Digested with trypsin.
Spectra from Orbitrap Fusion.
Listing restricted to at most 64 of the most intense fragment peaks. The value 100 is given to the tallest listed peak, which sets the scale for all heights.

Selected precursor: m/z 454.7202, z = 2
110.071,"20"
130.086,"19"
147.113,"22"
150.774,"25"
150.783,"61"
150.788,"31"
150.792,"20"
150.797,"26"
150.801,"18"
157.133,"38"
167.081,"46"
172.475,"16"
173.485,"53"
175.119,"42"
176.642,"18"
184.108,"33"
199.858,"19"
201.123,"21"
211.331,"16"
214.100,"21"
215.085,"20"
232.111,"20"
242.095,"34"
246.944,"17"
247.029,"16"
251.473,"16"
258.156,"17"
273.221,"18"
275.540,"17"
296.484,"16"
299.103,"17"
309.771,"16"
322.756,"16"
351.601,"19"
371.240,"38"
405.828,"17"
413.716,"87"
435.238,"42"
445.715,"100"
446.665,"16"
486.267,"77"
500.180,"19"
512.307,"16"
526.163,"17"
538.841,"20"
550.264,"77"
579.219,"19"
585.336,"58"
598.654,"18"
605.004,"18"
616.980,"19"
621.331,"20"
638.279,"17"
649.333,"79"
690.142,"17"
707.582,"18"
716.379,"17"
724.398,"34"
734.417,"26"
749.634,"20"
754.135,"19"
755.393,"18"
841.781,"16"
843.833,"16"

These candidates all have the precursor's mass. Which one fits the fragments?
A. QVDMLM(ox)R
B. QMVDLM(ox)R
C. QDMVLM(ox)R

QMVDLM(ox)R, option B.

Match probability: 0.95
Marked peaks:
mz,ion
175.12,y1
232.11,a2
242.10,b2-H2O
258.16,y2-CH4SO
371.24,y3-CH4SO
435.24,y3
445.72,parent-H2O(2+)
486.27,y4-CH4SO
550.26,y4
585.34,y5-CH4SO
649.33,y5
716.38,y6-CH4SO